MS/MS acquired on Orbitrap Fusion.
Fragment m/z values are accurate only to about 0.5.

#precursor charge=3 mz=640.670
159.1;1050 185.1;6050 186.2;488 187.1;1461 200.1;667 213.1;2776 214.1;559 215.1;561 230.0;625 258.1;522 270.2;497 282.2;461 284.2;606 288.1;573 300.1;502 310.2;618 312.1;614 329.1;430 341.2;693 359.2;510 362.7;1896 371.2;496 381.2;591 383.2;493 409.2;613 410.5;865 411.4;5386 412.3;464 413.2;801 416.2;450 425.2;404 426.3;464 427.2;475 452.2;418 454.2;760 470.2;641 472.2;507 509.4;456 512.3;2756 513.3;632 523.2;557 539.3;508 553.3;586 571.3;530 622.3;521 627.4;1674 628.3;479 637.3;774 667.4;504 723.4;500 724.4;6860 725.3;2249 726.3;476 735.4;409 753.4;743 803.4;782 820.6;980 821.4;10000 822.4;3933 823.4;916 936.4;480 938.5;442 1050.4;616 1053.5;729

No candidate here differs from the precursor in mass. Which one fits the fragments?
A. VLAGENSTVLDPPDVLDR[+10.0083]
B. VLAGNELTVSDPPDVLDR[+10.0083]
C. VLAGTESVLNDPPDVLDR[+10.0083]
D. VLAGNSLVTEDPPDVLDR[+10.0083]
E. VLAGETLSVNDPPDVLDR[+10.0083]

Pick E, VLAGETLSVNDPPDVLDR[+10.0083].

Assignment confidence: 99%
Fragment annotation: y1 = 185.1, b2 = 213.1, y2-H2O = 282.2, b3 = 284.2, y2 = 300.1, b4 = 341.2, y6++ = 362.7, y7++ = 411.4, y3 = 413.2, b5-H2O = 452.2, b5 = 470.2, y4 = 512.3, y4 13C = 513.3, b6-H2O = 553.3, b6 = 571.3, y5 = 627.4, y5 13C = 628.3, y6 = 724.4, y6 13C = 725.3, b8-H2O = 753.4, y7-H2O = 803.4, y7 = 821.4, y7 13C = 822.4, y8 = 936.4, y9 = 1050.4